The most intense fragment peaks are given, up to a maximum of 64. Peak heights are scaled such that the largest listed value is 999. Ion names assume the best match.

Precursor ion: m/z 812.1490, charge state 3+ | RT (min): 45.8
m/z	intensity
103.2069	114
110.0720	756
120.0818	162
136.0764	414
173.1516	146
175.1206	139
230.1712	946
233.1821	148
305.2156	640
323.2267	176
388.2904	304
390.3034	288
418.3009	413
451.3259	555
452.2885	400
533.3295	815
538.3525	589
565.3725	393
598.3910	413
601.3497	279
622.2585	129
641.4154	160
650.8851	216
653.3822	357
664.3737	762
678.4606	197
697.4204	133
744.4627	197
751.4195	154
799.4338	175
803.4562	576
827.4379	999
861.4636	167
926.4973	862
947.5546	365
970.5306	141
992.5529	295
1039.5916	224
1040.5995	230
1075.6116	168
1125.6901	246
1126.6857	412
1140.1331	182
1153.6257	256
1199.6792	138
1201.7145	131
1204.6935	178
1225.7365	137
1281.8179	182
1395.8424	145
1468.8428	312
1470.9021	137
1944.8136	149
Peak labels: 136.0764 [imm. Y] | 305.2156 [whole tag] | 390.3034 [a1] | 418.3009 [b1] | 451.3259 [y1] | 533.3295 [b2] | 538.3525 [y2] | 641.4154 [y6++] | 653.3822 [y3] | 664.3737 [b3] | 744.4627 [int(PVK[+304.2071]D)] | 827.4379 [b4] | 926.4973 [b5] | 992.5529 [b12++] | 1039.5916 [b6] | 1040.5995 [b6 iso1] | 1153.6257 [b7] | 1281.8179 [y6] | 1395.8424 [y7]
Candidate: [+304.2071]-LDMYVLNPVK[+304.2071]DSK[+304.2071]
Probability: 0.99
Not ruled out: n/a
PTMs: a TMTpro tag on the N-terminus, a TMTpro tag on K10 and a TMTpro tag on K13
Share of listed intensity explained: 49%
Bond coverage: 10 of 12
Species: Mus musculus
Measured neutral mass: 2433.425 Da
Order not fixed by the main ion series: P8-K10

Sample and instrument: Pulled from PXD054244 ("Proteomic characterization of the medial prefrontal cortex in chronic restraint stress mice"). The origin of the sample is Mus musculus. The sample: material: medial prefrontal cortex. Digest: trypsin. MS/MS acquired on Orbitrap Fusion Lumos.